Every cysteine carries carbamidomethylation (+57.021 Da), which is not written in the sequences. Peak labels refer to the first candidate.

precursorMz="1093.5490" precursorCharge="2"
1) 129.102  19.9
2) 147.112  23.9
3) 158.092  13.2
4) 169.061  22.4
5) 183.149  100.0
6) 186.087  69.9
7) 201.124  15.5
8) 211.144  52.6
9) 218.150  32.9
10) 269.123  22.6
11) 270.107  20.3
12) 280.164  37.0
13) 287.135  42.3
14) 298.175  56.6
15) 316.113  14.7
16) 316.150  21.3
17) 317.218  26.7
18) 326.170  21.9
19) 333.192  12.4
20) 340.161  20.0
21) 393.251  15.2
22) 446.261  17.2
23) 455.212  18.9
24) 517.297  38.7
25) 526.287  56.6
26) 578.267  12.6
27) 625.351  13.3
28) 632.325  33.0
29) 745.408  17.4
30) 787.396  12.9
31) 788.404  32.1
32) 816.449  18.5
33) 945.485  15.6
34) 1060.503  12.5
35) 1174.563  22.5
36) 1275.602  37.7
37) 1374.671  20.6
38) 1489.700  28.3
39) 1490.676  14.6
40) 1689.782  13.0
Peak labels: y1-18 (129.102), y1 (147.112), a2 (158.092), b2-17 (169.061), int(PI-28) (183.149), b2 (186.087), y2-17 (201.124), int(PI) (211.144), y2 (218.150), b3-18 (269.123), b3-17 (270.107), int(PIS-18) (280.164), b3 (287.135), int(PIS) (298.175), int(DEA) (316.113), int(SLD) (316.150), y3 (317.218), y4 (446.261), y5 (517.297), int(PISLD) (526.287), int(PISLDV) (625.351), y6 (632.325), y7 (745.408), y8 (816.449), y9 (945.485), y11 (1174.563), y12 (1275.602), y13 (1374.671), y14 (1489.700)
Likeliest peptide: NATPISLDVTNDEALDAEVAK
Match confidence: 0.99
Mods: none | Formula: C92H152N24O37 | Mass error: +3.9 ppm | Cleavages seen: 15 of 20 | Measured neutral mass: 2185.083 Da | Stretches of unproven order: N1-A2, P4-L7, N11-D12

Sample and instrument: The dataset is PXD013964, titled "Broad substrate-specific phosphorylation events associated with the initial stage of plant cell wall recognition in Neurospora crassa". This one is from Neurospora crassa. Recorded for this sample: strain: FGSC 2489; genotype: wild type; medium: Vogel's salts, pre-grown on 2% sucrose; treatment: glucomannodextrins; dose: 2 mM; time: 2 minute. Digested with trypsin. The mass spectrometer used for acquisition was Q Exactive.